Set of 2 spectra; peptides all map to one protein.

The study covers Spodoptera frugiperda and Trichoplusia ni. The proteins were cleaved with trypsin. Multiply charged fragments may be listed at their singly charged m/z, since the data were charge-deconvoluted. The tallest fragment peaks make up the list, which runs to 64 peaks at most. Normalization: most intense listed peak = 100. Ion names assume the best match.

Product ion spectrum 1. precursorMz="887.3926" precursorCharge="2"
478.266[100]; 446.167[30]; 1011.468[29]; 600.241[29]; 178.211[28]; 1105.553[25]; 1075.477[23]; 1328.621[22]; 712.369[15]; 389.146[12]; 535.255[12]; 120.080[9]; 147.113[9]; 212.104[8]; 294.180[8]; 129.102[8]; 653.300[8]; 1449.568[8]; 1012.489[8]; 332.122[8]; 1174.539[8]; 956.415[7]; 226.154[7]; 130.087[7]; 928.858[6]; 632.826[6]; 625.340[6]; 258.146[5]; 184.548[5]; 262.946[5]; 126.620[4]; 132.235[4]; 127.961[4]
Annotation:
147.113	y1
294.180	y2
478.266	y4
625.340	y5
712.369	y6
1075.477	y9
1174.539	y10
1328.621	y12
332.122	b3
389.146	b4
446.167	b5
600.241	b7
129.102	y1-18
130.087	y1-17
212.104	internal GGP
120.080	immonium F
Matches:
#1 (-17.03)-QYGGGPGVDM(+15.99)TSFPSFK | very strong

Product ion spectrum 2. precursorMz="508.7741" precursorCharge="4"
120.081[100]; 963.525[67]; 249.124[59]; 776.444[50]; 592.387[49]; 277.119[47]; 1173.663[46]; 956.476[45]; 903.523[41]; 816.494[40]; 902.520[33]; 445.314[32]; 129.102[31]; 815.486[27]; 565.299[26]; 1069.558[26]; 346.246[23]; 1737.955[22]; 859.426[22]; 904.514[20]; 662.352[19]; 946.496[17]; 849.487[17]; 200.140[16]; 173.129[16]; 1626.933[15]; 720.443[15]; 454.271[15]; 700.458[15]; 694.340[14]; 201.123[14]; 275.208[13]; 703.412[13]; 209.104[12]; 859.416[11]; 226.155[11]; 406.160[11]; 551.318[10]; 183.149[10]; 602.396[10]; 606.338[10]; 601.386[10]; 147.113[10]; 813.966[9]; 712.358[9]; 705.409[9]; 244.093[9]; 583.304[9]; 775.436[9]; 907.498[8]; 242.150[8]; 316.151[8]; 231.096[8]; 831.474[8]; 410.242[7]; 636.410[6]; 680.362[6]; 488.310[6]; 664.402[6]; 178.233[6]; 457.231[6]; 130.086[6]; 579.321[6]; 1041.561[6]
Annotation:
147.113	y1
275.208	y2
346.246	y3
445.314	y4
592.387	y5
720.443	y6
849.487	y7
963.525	y8
1173.663	y10
1626.933	y14
813.966	y14^2
277.119	b2
406.160	b3
859.416	b7
956.476	b8
1069.558	b9
129.102	y1-18
130.086	y1-17
703.412	y6-17
831.474	y7-18
946.496	y8-17
1737.955	y15-18
583.304	b10-18^2
249.124	a2
1041.561	a9
200.140	internal AK
226.155	internal PK
244.093	internal NE
454.271	internal PKLD
551.318	internal PKLDP
664.402	internal PKLDPI
120.081	immonium F
Matches:
#1 FEEPKLDPINEQFVAKK | very strong

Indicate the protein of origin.
ATP synthase-coupling factor 6, mitochondrial-like (LOC113506716, A0A7E5WWW9, Trichoplusia ni).

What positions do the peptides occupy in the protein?
QYGGGPGVDMTSFPSFK (105-121), FEEPKLDPINEQFVAKK (122-138).

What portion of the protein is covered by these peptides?
25% of the protein: 34 of 138 residues.